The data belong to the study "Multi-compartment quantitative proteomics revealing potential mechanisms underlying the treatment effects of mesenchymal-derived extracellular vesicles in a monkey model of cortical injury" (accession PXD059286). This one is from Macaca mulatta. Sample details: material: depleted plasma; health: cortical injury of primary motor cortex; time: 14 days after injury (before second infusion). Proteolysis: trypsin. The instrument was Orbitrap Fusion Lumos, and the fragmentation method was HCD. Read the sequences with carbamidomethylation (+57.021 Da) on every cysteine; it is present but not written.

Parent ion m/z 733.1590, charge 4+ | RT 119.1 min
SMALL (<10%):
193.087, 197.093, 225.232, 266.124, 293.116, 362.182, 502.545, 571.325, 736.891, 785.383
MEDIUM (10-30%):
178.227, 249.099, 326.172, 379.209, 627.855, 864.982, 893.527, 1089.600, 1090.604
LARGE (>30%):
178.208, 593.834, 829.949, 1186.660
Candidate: QHLPLIKMNPVPDLFPPNFKSQLQK
P(correct): 0.60
Measured neutral mass: 2928.607 Da
Fragment annotation: 249.099 [b2-17], 266.124 [b2], 326.172 [PDL internal], 362.182 [b3-17], 379.209 [b3], 593.834 [y10^2], 627.855 [b11-17^2], 829.949 [y14^2], 1089.600 [y9], 1090.604 [y9 isotope], 1186.660 [y10]